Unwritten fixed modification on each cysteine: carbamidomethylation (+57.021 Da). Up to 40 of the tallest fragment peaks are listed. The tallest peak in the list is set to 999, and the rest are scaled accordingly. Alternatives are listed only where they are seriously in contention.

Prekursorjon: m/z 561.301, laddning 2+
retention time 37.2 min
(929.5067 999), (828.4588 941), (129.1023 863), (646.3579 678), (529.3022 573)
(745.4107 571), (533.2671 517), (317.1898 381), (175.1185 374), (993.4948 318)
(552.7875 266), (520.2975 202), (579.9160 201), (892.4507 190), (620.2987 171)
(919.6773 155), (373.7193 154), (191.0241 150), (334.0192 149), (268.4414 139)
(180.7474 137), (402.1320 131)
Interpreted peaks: y1 (175.1185); y3 (317.1898); parent-CH4SO++ (529.3022); y5 (533.2671); parent-NH3++ (552.7875); y6 (646.3579); y7 (745.4107); y8 (892.4507); y9 (993.4948)
Likeliest peptide: KTM[+15.9949]VLTDAAR (99%)
Modified residues: oxidation on M3; Calculated monoisotopic mass: 1120.5910 Da; Intensity explained: 47%; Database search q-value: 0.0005; Neutral mass: 1120.587 Da; Residues the ladder does not order: T6-D7

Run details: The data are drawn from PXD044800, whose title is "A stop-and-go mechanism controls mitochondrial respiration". The sample was sourced from Saccharomyces cerevisiae. The sample: material: mitochondria. Proteolysis: trypsin. Data were collected on Orbitrap Exploris 480.